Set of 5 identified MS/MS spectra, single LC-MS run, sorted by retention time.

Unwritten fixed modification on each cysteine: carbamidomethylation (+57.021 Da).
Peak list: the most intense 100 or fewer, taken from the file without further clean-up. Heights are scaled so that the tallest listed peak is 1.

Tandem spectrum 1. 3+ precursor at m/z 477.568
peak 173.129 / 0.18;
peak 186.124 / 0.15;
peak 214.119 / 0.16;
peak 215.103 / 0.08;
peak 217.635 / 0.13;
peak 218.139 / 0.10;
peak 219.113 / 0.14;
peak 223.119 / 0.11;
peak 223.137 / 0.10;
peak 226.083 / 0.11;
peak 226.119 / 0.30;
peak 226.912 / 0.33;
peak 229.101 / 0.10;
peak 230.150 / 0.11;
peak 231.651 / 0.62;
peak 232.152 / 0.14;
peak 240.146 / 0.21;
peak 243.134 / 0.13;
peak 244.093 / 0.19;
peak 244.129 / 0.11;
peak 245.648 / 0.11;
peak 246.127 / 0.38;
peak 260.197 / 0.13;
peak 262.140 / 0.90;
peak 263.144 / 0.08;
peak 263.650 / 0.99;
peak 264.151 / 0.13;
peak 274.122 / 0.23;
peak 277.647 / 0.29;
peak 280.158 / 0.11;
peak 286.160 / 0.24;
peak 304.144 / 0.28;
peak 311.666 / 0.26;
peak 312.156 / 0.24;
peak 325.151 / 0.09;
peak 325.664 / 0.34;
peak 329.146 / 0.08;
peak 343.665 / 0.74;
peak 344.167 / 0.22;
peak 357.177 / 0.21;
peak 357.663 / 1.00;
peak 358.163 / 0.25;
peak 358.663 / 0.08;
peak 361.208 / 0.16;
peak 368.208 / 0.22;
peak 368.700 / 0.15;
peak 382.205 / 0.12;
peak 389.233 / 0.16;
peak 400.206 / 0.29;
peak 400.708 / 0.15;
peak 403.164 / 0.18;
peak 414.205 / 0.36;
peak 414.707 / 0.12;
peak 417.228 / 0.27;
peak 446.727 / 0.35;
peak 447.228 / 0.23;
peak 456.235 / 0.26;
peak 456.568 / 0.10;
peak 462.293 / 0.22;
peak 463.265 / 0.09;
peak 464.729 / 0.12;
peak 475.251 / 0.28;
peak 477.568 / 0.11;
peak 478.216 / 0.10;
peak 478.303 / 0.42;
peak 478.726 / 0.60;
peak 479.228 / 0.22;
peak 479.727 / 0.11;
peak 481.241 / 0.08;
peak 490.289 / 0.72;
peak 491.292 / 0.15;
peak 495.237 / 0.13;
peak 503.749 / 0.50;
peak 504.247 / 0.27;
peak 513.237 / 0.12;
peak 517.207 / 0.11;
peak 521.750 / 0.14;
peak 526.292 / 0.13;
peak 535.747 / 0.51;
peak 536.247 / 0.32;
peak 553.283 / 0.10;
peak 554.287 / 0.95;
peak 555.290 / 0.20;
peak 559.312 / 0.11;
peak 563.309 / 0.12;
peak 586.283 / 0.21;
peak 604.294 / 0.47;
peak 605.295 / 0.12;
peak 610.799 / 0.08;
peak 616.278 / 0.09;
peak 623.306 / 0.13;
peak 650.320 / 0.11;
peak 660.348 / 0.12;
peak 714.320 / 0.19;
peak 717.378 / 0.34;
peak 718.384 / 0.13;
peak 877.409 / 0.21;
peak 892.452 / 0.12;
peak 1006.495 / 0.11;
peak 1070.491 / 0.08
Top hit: M(+15.99)RIHCLENVDK (prob. 99%)
Fragment annotation:
240.15	b2-CH4SO
244.13	y2-H2O
262.14	y2
263.14	y2 13C
277.65	b4++
304.14	b2
329.15	internal NVD
357.18	internal LEN
357.66	b5++
358.16	b5++ 13C
358.66	b5++ 13C2
361.21	y3
389.23	a3
403.16	internal CLE
414.21	b6++
414.71	b6++ 13C
417.23	b3
456.24	p-CH4SO+++
456.57	p-CH4SO+++ 13C
475.25	y4
477.57	p+++
490.29	b4-CH4SO
491.29	b4-CH4SO 13C
517.21	internal CLEN
526.29	a4
535.75	b8++
536.25	b8++ 13C
554.29	b4
555.29	b4 13C
586.28	y5-H2O
604.29	y5
605.30	y5 13C
650.32	b5-CH4SO
714.32	b5
717.38	y6
718.38	y6 13C
877.41	y7
892.45	b7-CH4SO
1006.50	b8-CH4SO
1070.49	b8

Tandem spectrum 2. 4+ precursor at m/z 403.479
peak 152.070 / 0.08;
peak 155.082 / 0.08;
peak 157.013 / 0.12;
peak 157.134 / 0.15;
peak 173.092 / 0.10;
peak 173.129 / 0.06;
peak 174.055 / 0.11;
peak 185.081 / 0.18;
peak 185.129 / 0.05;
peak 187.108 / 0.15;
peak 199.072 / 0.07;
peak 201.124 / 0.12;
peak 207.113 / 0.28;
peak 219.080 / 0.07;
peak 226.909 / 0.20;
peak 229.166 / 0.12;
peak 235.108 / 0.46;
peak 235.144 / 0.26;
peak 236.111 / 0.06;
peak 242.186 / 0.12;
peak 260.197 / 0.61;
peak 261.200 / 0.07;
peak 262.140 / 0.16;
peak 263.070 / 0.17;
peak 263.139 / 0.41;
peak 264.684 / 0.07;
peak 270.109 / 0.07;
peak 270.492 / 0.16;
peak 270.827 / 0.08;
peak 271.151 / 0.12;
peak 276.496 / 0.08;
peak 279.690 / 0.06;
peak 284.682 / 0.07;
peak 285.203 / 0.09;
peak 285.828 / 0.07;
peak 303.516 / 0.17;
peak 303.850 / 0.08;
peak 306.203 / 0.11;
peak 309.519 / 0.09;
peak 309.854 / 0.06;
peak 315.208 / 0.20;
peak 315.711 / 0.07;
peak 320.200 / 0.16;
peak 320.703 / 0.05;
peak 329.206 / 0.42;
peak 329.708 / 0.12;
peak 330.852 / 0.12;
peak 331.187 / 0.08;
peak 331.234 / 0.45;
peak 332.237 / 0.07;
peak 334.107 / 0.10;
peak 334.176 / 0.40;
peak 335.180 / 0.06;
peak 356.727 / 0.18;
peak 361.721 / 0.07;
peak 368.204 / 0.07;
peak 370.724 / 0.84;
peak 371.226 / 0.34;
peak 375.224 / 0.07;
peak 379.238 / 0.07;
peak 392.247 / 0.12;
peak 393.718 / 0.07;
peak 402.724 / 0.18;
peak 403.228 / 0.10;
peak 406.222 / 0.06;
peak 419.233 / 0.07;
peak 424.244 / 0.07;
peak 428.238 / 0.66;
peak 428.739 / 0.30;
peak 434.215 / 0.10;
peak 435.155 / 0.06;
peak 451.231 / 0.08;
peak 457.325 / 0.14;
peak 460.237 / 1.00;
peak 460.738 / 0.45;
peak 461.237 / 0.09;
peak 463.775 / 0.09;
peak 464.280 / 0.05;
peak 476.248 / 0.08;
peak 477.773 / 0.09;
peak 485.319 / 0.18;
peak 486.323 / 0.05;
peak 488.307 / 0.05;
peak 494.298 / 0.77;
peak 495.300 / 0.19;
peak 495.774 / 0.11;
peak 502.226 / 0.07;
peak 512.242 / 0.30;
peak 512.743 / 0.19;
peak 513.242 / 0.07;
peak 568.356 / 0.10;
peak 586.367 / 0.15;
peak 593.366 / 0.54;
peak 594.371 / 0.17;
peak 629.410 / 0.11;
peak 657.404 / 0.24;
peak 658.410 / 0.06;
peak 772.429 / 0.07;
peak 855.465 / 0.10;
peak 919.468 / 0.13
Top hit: RKTVTAM(+15.99)DVVYALK (prob. 99%)
Fragment annotation:
242.19	y2-H2O
260.20	y2
261.20	y2 13C
284.68	b5-H2O++
285.20	b2
320.20	b6-H2O++
320.70	b6-H2O++ 13C
329.21	b6++
329.71	b6++ 13C
331.23	y3
332.24	y3 13C
334.11	internal AM(+15.99)D
334.18	internal VYA
335.18	internal VYA 13C
393.72	b7-H2O++
435.16	internal TAM(+15.99)D
457.33	a4
460.24	b8++
460.74	b8++ 13C
461.24	b8++ 13C2
485.32	b4
486.32	b4 13C
494.30	y4
495.30	y4 13C
568.36	b5-H2O
586.37	b5
593.37	y5
594.37	y5 13C
629.41	a6
657.40	b6
658.41	b6 13C
855.47	b8-CH4SO
919.47	b8

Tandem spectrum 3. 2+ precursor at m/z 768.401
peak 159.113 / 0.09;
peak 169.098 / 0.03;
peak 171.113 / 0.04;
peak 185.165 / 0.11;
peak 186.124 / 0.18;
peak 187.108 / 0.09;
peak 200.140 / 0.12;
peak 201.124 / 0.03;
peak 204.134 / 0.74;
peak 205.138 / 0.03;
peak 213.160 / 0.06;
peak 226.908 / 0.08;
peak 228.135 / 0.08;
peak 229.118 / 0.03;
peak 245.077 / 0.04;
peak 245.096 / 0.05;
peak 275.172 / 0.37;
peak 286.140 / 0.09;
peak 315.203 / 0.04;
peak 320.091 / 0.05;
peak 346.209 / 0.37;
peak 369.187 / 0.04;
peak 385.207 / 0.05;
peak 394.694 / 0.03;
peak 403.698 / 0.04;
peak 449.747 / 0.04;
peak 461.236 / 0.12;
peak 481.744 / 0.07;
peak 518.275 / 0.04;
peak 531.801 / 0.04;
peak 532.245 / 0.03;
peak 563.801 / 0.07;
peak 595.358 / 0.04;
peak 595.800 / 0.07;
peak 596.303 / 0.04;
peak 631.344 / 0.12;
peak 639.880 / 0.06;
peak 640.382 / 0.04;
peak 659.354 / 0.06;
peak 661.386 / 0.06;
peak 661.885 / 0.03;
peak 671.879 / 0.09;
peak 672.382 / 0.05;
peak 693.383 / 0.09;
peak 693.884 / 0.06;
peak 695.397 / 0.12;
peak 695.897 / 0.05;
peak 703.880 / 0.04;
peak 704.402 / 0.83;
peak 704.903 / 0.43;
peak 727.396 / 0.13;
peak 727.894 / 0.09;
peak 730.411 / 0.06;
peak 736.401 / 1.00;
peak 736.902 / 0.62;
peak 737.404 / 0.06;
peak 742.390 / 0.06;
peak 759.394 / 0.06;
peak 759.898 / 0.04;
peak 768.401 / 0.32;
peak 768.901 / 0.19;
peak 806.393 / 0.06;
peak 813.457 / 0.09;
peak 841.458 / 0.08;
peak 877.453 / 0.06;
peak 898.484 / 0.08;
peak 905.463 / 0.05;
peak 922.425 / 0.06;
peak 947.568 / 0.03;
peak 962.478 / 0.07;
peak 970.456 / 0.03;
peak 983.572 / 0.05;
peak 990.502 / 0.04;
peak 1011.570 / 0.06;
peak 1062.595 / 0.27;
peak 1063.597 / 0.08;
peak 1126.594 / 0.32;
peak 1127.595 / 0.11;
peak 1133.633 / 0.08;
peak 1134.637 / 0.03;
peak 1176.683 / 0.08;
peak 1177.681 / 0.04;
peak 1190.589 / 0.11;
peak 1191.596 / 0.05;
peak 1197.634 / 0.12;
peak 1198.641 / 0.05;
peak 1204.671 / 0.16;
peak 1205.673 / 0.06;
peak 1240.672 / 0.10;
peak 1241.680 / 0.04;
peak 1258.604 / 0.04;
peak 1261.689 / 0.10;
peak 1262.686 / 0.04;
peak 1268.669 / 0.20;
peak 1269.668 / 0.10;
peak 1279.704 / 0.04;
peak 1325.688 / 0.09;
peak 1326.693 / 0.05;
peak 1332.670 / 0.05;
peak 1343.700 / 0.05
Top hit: EM(+15.99)RILM(+15.99)VGLDAAGK (prob. 99%)
Fragment annotation:
186.12	y2-H2O
187.11	y2-NH3
204.13	y2
205.14	y2 13C
275.17	y3
286.14	internal GLD
346.21	y4
369.19	b3-CH4SO
385.21	internal VGLD
461.24	y5
481.74	b8++
595.36	b5-CH4SO
595.80	b10++
596.30	b10++ 13C
631.34	y7
659.35	b5
671.88	y13-CH4SO++
672.38	y13-CH4SO++ 13C
703.88	y13++
730.41	y8
736.40	p-CH4SO++
736.90	p-CH4SO++ 13C
737.40	p-CH4SO++ 13C2
742.39	b6-CH4SO
759.39	p-H2O++
759.90	p-H2O++ 13C
768.40	p++
768.90	p++ 13C
806.39	b6
841.46	b7-CH4SO
877.45	y9
898.48	b8-CH4SO
905.46	b7
962.48	b8
1011.57	b9-CH4SO
1126.59	b10-CH4SO
1127.60	b10-CH4SO 13C
1190.59	b10
1191.60	b10 13C
1197.63	b11-CH4SO
1198.64	b11-CH4SO 13C
1268.67	b12-CH4SO
1269.67	b12-CH4SO 13C
1325.69	b13-CH4SO
1326.69	b13-CH4SO 13C
1332.67	b12

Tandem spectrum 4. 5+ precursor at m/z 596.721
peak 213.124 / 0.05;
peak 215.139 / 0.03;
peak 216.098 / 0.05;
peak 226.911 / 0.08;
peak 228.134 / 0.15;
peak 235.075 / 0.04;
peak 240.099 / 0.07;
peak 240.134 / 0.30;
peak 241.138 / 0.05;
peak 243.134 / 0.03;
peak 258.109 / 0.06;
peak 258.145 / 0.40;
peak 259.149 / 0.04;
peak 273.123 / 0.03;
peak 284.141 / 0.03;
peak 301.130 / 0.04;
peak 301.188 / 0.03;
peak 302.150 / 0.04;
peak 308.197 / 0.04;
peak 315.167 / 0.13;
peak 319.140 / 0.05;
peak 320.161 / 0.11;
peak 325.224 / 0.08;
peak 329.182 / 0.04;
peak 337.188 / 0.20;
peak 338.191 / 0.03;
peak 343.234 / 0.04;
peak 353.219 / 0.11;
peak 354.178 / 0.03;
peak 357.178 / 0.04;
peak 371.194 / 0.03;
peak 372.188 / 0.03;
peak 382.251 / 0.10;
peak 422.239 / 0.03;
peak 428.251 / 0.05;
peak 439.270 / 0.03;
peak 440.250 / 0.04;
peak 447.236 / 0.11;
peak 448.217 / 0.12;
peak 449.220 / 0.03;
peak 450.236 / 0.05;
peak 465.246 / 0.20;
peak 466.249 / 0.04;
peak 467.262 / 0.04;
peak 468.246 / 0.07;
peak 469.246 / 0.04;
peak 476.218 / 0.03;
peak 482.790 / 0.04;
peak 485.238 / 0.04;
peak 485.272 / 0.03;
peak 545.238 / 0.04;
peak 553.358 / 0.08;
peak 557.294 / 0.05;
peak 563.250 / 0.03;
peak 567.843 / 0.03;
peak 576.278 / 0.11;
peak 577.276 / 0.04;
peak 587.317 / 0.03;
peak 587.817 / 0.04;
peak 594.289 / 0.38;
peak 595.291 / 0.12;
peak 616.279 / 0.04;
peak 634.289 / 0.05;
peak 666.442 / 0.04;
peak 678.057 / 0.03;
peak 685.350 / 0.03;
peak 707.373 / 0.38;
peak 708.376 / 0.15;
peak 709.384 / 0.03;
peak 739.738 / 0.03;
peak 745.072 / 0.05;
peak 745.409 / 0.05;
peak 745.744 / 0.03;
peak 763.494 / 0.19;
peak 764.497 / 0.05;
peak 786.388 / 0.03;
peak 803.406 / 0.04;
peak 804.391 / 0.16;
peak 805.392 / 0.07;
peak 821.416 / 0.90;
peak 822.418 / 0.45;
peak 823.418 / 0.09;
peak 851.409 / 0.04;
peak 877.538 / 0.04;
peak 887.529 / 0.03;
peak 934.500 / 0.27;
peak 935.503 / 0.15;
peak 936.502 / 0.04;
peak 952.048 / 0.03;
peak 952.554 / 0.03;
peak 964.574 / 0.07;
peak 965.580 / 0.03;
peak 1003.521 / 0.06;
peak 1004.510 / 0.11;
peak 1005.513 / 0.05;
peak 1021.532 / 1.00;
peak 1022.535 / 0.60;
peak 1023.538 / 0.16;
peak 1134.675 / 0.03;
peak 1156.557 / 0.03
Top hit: SGAIM(+15.99)ANLSDTEIQREIGISNPLHRLK (prob. 90%)
Fragment annotation:
216.10	b3
301.19	a4
329.18	b4
382.25	y6++
439.27	y7++
476.22	b5
482.79	y8++
553.36	y4
567.84	y10++
666.44	y5
763.49	y6
764.50	y6 13C
877.54	y7
887.53	y15++
952.05	y16++
952.55	y16++ 13C
964.57	y8
965.58	y8 13C
1134.68	y10

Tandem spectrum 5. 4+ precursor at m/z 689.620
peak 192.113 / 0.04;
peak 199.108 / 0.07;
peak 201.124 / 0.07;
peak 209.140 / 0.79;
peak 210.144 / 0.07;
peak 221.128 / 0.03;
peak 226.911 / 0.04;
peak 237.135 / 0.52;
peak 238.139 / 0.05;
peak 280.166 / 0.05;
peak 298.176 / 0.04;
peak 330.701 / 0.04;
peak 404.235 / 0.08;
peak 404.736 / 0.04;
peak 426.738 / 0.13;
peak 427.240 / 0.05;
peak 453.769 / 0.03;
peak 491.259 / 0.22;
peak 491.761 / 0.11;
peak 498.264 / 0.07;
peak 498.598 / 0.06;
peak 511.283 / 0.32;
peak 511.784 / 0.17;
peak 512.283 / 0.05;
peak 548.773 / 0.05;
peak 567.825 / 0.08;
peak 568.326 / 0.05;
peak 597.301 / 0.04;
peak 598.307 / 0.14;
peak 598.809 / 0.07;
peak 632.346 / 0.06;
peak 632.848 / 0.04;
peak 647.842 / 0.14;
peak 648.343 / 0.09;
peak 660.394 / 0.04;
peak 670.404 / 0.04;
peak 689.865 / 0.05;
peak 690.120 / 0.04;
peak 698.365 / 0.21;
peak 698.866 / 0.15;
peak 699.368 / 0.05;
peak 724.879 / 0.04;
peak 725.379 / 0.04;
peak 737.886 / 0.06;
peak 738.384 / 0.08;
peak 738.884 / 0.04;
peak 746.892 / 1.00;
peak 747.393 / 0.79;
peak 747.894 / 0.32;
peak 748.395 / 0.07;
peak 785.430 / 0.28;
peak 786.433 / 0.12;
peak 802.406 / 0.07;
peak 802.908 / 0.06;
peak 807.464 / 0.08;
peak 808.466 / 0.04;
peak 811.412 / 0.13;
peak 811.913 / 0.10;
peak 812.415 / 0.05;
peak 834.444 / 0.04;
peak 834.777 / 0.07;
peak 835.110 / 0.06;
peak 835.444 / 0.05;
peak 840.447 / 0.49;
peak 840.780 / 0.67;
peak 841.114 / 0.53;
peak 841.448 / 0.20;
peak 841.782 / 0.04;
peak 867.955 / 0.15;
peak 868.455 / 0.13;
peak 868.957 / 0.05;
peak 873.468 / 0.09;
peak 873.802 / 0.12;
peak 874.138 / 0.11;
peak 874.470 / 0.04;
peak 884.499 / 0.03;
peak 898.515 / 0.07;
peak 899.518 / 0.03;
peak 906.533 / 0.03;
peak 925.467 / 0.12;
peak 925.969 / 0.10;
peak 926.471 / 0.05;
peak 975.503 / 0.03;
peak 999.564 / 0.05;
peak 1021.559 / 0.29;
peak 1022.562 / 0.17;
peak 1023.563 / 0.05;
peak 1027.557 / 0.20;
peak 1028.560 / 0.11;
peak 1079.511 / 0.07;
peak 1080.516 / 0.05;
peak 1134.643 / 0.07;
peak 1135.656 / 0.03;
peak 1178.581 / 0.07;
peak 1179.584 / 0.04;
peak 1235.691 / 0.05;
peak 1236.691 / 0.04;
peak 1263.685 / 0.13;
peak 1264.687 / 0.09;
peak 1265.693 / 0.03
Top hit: HVPRAVFVDLEPTVVDEVRTGTYR (prob. 99%)
Fragment annotation:
199.11	internal PT
201.12	internal TV
209.14	a2
210.14	a2 13C
237.14	b2
238.14	b2 13C
280.17	internal PTV-H2O
298.18	internal PTV
330.70	b6++
404.24	b7++
404.74	b7++ 13C
426.74	y7++
427.24	y7++ 13C
453.77	b8++
491.26	y8++
491.76	y8++ 13C
498.26	y13+++
498.60	y13+++ 13C
511.28	b9++
511.78	b9++ 13C
512.28	b9++ 13C2
548.77	y9++
567.83	b10++
568.33	b10++ 13C
597.30	y5
598.31	y10++
598.81	y10++ 13C
632.35	b11++
632.85	b11++ 13C
647.84	y11++
648.34	y11++ 13C
660.39	b6
670.40	internal PRAVFV
698.37	y12++
698.87	y12++ 13C
699.37	y12++ 13C2
737.89	y13-H2O++
738.38	y13-NH3++
738.88	y13-NH3++ 13C
746.89	y13++
747.39	y13++ 13C
747.89	y13++ 13C2
748.40	y13++ 13C3
802.41	y14-H2O++
802.91	y14-H2O++ 13C
807.46	b7
808.47	b7 13C
811.41	y14++
811.91	y14++ 13C
812.42	y14++ 13C2
840.45	y22+++
840.78	y22+++ 13C
841.11	y22+++ 13C2
841.45	y22+++ 13C3
867.96	y15++
868.46	y15++ 13C
868.96	y15++ 13C2
873.47	y23+++
873.80	y23+++ 13C
874.14	y23+++ 13C2
874.47	y23+++ 13C3
906.53	b8
925.47	y16++
925.97	y16++ 13C
926.47	y16++ 13C2
1021.56	b9
1022.56	b9 13C
1023.56	b9 13C2
1079.51	y9-NH3
1080.52	y9-NH3 13C
1134.64	b10
1135.66	b10 13C
1178.58	y10-NH3
1179.58	y10-NH3 13C
1235.69	a11
1236.69	a11 13C
1263.69	b11
1264.69	b11 13C
1265.69	b11 13C2

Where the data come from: The protein sample was treated with trypsin for digestion. How were the spectra acquired? On Orbitrap Exploris 480, using HCD.